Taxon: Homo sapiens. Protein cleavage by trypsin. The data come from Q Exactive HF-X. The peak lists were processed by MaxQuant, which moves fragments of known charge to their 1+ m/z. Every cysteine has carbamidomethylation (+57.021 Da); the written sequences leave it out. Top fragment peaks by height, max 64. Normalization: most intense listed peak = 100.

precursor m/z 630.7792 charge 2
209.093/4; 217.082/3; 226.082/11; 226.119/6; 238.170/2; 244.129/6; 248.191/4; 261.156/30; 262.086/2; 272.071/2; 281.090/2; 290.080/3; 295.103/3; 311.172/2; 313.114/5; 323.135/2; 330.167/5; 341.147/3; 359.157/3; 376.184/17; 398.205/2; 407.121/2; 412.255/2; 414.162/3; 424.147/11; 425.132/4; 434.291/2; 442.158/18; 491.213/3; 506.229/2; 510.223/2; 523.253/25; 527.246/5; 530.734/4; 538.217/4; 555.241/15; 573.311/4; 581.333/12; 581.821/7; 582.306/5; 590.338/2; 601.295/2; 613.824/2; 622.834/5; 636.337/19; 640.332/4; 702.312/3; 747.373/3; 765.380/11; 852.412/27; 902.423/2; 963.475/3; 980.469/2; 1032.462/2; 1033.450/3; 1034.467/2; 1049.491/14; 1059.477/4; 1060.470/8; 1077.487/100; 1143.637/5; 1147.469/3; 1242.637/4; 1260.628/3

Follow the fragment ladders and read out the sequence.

The precursor's neutral mass is 1259.544 Da, given m/z 630.7792 and charge 2+.

With water plus a proton (19.018) as the starting point, the y ladder from the C-terminus reads:
y2 261.156: +242.138 = possibly E + L/I, or K + N (order not shown)
y3 376.184: +115.028 = D
y4 523.253: +147.069 = F
y5 636.337: +113.084 = L/I
y6 765.380: +129.043 = E
y7 852.412: +87.032 = S
y8 980.469: +128.057 = Q
y9 1147.469: +167.000 = S(+79.97)
Last y ion to MH+: 113.08 = L/I

Putting the steps together: LS(ph)QSELFD[242.138 Da]. This is not a full sequence. Leu and Ile weigh the same, so both are written L.

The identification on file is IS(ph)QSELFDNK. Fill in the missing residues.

Gap 242.138 -> NK (242.138)
Total: 1259.543 Da calculated, 1259.544 Da from the precursor.

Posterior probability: 0.99
Peaks accounted for: {"244.129": "y2-NH3", "261.156": "y2", "281.090": "b2", "311.172": "b3-H3PO4", "330.167": "internal SEL", "359.157": "y3-NH3", "376.184": "y3", "398.205": "b4-H3PO4", "506.229": "y4-NH3", "523.253": "y4", "527.246": "b5-H3PO4", "636.337": "y5", "640.332": "b6-H3PO4", "747.373": "y6-H2O", "765.380": "y6", "852.412": "y7", "902.423": "b8-H3PO4", "980.469": "y8", "1049.491": "y9-H3PO4", "1147.469": "y9"}